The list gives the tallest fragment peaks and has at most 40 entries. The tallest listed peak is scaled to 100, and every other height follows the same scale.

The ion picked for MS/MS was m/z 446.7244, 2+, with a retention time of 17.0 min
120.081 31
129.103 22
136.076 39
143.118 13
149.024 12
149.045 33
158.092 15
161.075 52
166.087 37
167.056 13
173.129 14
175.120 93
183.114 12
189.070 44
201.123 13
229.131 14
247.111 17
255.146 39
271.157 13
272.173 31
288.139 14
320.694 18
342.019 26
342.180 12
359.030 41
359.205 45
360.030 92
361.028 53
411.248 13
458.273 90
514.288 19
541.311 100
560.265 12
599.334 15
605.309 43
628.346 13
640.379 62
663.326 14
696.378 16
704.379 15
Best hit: GMVM[+15.9949]VSPR, 0.99
PTMs: oxidation on M4
Chemical formula: C36H65N11O11S2
Calculated mass: 891.4306 Da
Backbone bonds with an ion: 6 of 7
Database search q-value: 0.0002
Protein: GTP-binding protein 1 (GTPBP1, O00178)
Position in protein: 476-483
Protein's organism: Homo sapiens
Precursor neutral mass: 891.434 Da
Peak labels:
120.081 31 unknown
129.103 22 unknown
136.076 39 unknown
143.118 13 unknown
149.024 12 unknown
149.045 33 unknown
158.092 15 y1-NH3
161.075 52 a2
166.087 37 unknown
167.056 13 unknown
173.129 14 unknown
175.120 93 y1
183.114 12 unknown
189.070 44 b2
201.123 13 unknown
229.131 14 unknown
247.111 17 unknown
255.146 39 y2-NH3
271.157 13 unknown
272.173 31 y2
288.139 14 b3
320.694 18 unknown
342.019 26 unknown
342.180 12 y3-NH3
359.030 41 unknown
359.205 45 y3
360.030 92 unknown
361.028 53 unknown
411.248 13 unknown
458.273 90 y4
514.288 19 unknown
541.311 100 y5-CH4SO
560.265 12 unknown
599.334 15 unknown
605.309 43 y5
628.346 13 unknown
640.379 62 y6-CH4SO
663.326 14 unknown
696.378 16 unknown
704.379 15 y6

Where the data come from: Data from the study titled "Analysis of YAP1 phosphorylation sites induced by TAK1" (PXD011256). Species of origin: Homo sapiens. Conditions of this sample: strain: HEK293T; material: cells; genotype: Flag-YAP with HA-TAK1 overexpression; extract: anti-Flag immunoprecipitate (YAP). Proteins were cut into peptides with trypsin. Spectra were acquired by HCD fragmentation; the instrument was LTQ Orbitrap Elite.